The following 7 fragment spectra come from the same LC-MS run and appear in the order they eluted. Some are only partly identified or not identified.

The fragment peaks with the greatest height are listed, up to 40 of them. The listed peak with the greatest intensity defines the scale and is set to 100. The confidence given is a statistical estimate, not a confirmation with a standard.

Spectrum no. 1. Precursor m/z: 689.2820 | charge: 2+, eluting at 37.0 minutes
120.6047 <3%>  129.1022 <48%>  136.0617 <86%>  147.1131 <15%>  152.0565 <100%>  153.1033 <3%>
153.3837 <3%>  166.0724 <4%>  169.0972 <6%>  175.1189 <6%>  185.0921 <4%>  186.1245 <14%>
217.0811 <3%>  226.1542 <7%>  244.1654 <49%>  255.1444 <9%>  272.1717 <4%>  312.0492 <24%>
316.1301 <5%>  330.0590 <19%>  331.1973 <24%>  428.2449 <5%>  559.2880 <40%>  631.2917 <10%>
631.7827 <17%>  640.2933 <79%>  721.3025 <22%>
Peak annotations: y(1)-18 at 129.1022, y(1) at 147.1131, b(2)-17 at 169.0972, int SP at 185.0921, b(2) at 186.1245, y(2)-18 at 226.1542, y(2) at 244.1654, b(3)-98 at 255.1444, int PMS at 316.1301, y(3) at 331.1973, y(5) at 559.2880, parent-98(2+) at 640.2933, b(7)-98 at 721.3025
Proposed peptide: KGS[+79.9663]GDYMPMSPK
ID confidence: 0.95
Modifications: phosphorylation on S3

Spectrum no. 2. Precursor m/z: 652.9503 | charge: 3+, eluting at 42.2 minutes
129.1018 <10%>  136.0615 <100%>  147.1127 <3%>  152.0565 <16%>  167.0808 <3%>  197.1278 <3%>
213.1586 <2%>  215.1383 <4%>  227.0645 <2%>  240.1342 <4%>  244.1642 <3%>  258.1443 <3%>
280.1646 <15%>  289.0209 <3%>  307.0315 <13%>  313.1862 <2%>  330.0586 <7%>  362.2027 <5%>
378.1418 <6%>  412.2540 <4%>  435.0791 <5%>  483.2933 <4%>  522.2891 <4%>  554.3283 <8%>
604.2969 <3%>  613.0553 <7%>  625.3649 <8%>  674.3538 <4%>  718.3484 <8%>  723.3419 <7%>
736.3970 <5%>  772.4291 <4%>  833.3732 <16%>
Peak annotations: y(1)-18 at 129.1018, y(1) at 147.1127, b(2)-98 at 167.0808, y(2)-17 at 258.1443, b(3)-98 at 280.1646, y(3) at 362.2027, b(3) at 378.1418, b(5)-98 at 522.2891, y(6) at 718.3484, y(7) at 833.3732
Proposed peptide: S[+79.9663]PLIESTANMDNNQSQK
ID confidence: 0.99
Modifications: phosphorylation on S1

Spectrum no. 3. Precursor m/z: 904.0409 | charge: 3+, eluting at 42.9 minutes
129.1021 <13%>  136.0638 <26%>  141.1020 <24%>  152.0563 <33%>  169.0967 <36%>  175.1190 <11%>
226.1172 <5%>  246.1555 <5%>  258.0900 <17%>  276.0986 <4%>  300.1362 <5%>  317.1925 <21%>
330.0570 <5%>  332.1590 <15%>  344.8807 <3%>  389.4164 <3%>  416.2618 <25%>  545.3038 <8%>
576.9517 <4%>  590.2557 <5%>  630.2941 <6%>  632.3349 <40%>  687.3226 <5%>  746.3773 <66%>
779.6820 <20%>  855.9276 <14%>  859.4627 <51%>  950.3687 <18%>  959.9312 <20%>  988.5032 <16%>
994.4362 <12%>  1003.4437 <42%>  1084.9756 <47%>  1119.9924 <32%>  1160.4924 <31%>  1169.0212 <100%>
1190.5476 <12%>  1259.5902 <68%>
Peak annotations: int PA-28 at 141.1020, int PA at 169.0967, y(1) at 175.1190, y(2) at 246.1555, b(3)-18 at 258.0900, b(3) at 276.0986, int MPA at 300.1362, y(3) at 317.1925, int PAY at 332.1590, y(4) at 416.2618, y(5) at 545.3038, int PAYSGN at 590.2557, y(12)-98(2+) at 630.2941, y(6) at 632.3349, y(7) at 746.3773, y(8) at 859.4627, y(18)-98(2+) at 959.9312, y(9) at 988.5032, y(19)-98(2+) at 1003.4437, y(20)-98(2+) at 1084.9756, y(22)-98(2+) at 1169.0212, y(12)-98 at 1259.5902
Proposed peptide: GSMPAYSGNNMDKS[+79.9663]DSELNSEVAAR
ID confidence: 0.50
Alternatives: GSMPAYSGNNMDKSDS[+79.9663]ELNSEVAAR 0.45
Localization is not certain.

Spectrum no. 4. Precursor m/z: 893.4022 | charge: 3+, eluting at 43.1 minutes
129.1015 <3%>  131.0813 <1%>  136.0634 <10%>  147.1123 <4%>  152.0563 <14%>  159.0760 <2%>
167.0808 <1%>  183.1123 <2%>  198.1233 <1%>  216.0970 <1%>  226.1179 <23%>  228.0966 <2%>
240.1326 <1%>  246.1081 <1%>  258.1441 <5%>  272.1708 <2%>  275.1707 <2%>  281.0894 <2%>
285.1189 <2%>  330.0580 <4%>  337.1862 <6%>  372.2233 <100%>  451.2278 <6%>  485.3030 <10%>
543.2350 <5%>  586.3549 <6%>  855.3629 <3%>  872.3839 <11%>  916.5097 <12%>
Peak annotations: y(1)-18 at 129.1015, int AS-28 at 131.0813, y(1) at 147.1123, int AS at 159.0760, b(2)-98 at 183.1123, int PQ-28 at 198.1233, int SGA at 216.0970, int PQ at 226.1179, int ASS-18 at 228.0966, int ASS at 246.1081, y(2)-17 at 258.1441, y(2) at 275.1707, b(2) at 281.0894, b(4)-98 at 337.1862, y(3) at 372.2233, b(5)-98 at 451.2278, y(4) at 485.3030, y(5) at 586.3549, b(9)-98 at 872.3839, y(9) at 916.5097
Proposed peptide: LS[+79.9663]PGNSGNYSSGASSASASGSSVTIPQK
ID confidence: 0.90
Modifications: phosphorylation on S2

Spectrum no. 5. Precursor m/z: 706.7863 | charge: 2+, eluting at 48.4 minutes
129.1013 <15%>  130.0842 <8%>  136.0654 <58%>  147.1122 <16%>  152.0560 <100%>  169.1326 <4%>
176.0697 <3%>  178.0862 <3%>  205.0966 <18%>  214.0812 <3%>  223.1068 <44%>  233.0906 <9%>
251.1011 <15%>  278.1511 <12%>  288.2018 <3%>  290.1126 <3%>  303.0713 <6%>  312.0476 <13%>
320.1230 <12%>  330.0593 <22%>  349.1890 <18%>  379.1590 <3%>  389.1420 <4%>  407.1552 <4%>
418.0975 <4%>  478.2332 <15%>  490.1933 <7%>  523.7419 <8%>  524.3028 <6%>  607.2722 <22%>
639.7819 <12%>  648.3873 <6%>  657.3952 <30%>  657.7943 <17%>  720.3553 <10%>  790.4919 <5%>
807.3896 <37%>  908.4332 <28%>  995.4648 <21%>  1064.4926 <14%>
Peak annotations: y(1)-18 at 129.1013, y(1)-17 at 130.0842, y(1) at 147.1122, a(2) at 223.1068, b(2)-18 at 233.0906, b(2) at 251.1011, y(2) at 278.1511, b(3)-98 at 320.1230, y(3) at 349.1890, b(4)-98 at 407.1552, b(3) at 418.0975, y(4) at 478.2332, y(5) at 607.2722, parent-98(2+) at 657.7943, y(6) at 720.3553, y(7) at 807.3896, y(8) at 908.4332, y(9) at 995.4648, y(10)-98 at 1064.4926
Proposed peptide: SYS[+79.9663]STSIEEAMK
ID confidence: 0.95
Modifications: phosphorylation on S3

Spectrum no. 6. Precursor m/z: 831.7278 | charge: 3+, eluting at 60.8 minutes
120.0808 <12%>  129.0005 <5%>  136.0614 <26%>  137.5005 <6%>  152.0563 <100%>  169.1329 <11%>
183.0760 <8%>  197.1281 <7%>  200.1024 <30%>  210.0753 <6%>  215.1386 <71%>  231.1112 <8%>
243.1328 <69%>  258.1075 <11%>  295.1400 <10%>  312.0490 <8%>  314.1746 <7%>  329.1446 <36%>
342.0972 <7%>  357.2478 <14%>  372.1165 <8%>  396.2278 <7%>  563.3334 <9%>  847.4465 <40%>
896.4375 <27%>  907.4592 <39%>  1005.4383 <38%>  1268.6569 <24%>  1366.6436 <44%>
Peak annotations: imm(F) at 120.0808, int AQ at 200.1024, a(2) at 215.1386, b(2) at 243.1328, int QE at 258.1075, b(3) at 314.1746, int EAQ at 329.1446, y(3) at 357.2478, y(5)-98 at 563.3334, y(16)-98(2+) at 847.4465, y(16)(2+) at 896.4375, y(9)-98 at 907.4592, y(9) at 1005.4383, y(12)-98 at 1268.6569, y(12) at 1366.6436
Proposed peptide: LEAQEMPSQLFTLGASEHS[+79.9663]PLK
ID confidence: 0.80
Alternatives: LEAQEMPSQLFTLGAS[+79.9663]EHSPLK 0.05
Localization is not certain.

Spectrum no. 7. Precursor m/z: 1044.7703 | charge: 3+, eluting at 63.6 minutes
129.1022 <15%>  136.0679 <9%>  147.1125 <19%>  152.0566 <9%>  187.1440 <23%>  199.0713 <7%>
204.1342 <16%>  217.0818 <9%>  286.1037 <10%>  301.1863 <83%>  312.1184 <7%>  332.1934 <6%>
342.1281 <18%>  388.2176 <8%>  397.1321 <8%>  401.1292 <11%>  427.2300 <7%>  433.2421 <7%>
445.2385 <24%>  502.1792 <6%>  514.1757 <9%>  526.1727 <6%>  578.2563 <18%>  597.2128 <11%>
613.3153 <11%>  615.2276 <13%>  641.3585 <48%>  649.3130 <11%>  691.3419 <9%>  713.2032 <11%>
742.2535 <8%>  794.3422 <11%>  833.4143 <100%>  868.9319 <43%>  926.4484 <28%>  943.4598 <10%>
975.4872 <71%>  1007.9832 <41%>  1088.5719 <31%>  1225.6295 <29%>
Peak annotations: y(1)-18 at 129.1022, y(1) at 147.1125, int SE-18 at 199.0713, y(2) at 204.1342, int SE at 217.0818, y(3) at 301.1863, b(3)-18 at 312.1184, int PED at 342.1281, y(4) at 388.2176, y(5)-18 at 427.2300, y(5) at 445.2385, b(5)-98 at 514.1757, int PEDVH at 578.2563, y(13)(2+) at 613.3153, b(6)-98 at 615.2276, y(7) at 641.3585, int PEDVHL at 691.3419, b(6) at 713.2032, y(17)(2+) at 833.4143, y(18)(2+) at 868.9319, y(19)(2+) at 926.4484, y(11) at 975.4872, y(20)(2+) at 1007.9832, y(12) at 1088.5719, y(13) at 1225.6295
Proposed peptide: [+42.0106]-ASES[+79.9663]DTEEFYDAPEDVHLGGGYPVGSPGK
ID confidence: 0.55
Alternatives: [+42.0106]-AS[+79.9663]ESDTEEFYDAPEDVHLGGGYPVGSPGK 0.35; [+42.0106]-ASESDT[+79.9663]EEFYDAPEDVHLGGGYPVGSPGK 0.10
Localization is not certain.

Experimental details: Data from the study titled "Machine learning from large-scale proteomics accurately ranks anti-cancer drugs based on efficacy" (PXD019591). The origin of the sample is Homo sapiens. The sample: material: cancer cell line. The sample was digested using trypsin. Instrument used: Q Exactive Plus.